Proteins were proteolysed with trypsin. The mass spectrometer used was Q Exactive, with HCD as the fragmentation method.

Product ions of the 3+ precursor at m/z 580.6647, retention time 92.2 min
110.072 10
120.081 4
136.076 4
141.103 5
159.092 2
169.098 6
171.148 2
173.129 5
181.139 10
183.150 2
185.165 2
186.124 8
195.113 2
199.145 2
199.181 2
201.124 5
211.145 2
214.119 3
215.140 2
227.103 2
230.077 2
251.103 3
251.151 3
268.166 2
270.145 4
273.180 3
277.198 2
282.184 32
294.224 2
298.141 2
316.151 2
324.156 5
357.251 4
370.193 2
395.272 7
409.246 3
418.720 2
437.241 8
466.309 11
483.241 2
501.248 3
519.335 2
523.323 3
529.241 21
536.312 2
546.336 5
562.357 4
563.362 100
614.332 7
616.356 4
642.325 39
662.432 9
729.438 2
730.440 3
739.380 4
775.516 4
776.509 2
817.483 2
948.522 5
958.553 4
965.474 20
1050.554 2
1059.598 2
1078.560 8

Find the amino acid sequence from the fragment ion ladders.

The 3+ precursor at m/z 580.6647 corresponds to a neutral mass of 1738.972 Da.

y ions: C-terminus first, starting mass water plus a proton (19.018):
y1 181.139: +162.121 = R(+6.02)
y2 294.224: +113.085 = L/I
y3 395.272: +101.048 = T
y4 466.309: +71.037 = A
y5 563.362: +97.053 = P
y6 662.432: +99.070 = V
y7 775.516: +113.084 = L/I
Difference between MH+ and the last y ion: 964.46 = a gap that this step does not resolve

b series from the N-terminal end, starting value H+ (1.007):
b 529.241: +528.234 = a gap that this step does not resolve
b 642.325: +113.084 = L/I
b 739.380: +97.055 = P
b 965.474: +226.094 = a gap that may be E + P (this step gives no order)
b 1078.560: +113.086 = L/I

Together the steps give [gap 528.234]LP[gap 226.094]LVPATLR(+6), with each open stretch written as its mass. Any L could be I.

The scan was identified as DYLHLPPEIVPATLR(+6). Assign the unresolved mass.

- DYLH: calculated 528.233, observed 528.234
- PE: calculated 226.095, observed 226.094
The whole peptide comes to 1738.971 Da, against 1738.972 measured.

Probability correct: 0.99
Annotation:
imm(H): 110.072
imm(Y): 136.076
PA-CO internal: 141.103
PA internal: 169.098
y1: 181.139
LP-CO internal: 183.150
PP internal: 195.113
LP internal: 211.145
TL internal: 215.140
PE internal: 227.103
a2: 251.103
LH internal: 251.151
VPA internal: 268.166
PAT internal: 270.145
y5-H2O 2+: 273.180
y2-NH3: 277.198
y5 2+: 282.184
y2: 294.224
PPE internal: 324.156
b6 2+: 370.193
y3: 395.272
b7 2+: 418.720
LPPE internal: 437.241
y4: 466.309
b8 2+: 483.241
a4: 501.248
b4: 529.241
PPEIV internal: 536.312
y5-NH3: 546.336
y5: 563.362
a5: 614.332
b5: 642.325
y6: 662.432
b6: 739.380
y7: 775.516
b8: 965.474
b9: 1078.560